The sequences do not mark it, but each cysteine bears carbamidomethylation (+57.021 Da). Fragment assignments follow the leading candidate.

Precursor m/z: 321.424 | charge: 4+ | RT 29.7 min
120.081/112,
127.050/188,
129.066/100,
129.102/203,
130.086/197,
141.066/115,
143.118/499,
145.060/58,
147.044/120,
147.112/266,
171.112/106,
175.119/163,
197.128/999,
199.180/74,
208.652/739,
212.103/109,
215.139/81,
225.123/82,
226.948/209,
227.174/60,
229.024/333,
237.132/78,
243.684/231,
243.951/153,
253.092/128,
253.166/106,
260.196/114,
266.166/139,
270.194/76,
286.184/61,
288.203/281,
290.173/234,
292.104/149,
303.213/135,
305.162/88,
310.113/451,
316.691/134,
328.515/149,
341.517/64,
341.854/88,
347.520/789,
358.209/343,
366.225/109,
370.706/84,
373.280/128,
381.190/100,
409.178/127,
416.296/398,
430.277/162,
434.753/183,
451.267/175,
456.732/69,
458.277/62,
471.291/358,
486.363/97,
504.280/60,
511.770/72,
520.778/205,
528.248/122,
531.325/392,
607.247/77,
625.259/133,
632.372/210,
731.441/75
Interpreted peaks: 147.112 -> y1 +K; 303.213 -> y2 +R; 416.296 -> y3 +L; 208.652 -> y3 2+; 531.325 -> y4 +N(deam); 266.166 -> y4 2+; 632.372 -> y5 +T; 316.691 -> y5 2+; 731.441 -> y6 +V; 366.225 -> y6 2+; 434.753 -> y7 2+ +H; 290.173 -> y7 3+; 328.515 -> y8 3+ +D; 520.778 -> y9 2+ +G; 347.520 -> y9 3+; 129.102 -> y1-H2O; 130.086 -> y1-NH3; 286.184 -> y2-NH3; 511.770 -> y9-H2O 2+; 225.123 -> b2-H2O; 215.139 -> a2; 310.113 -> internal GDH
Candidate: ELGDHVTN(deam)LRK
Estimated confidence: 99%
Not ruled out: none in contention
Calculated mass: 1281.6677 Da
Share of listed intensity explained: 43%
Bond coverage: 9 of 10
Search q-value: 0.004
Protein: Ferritin heavy chain (FTH1, P02794)
Location: 148-158
Protein's organism: Homo sapiens
Measured neutral mass: 1281.667 Da
Order taken from the database: E1-L2

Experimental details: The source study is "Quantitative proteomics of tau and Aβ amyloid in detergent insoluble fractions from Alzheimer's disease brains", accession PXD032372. In terms of species, the sample is from Homo sapiens. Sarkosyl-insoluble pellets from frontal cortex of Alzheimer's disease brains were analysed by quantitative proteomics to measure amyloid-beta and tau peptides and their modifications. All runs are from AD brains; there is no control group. Recorded for this sample: material: frontal cortex; clinical group: Alzheimer's disease. The digest was prepared with trypsin. The mass spectrometer used was Orbitrap Eclipse, with HCD as the fragmentation method.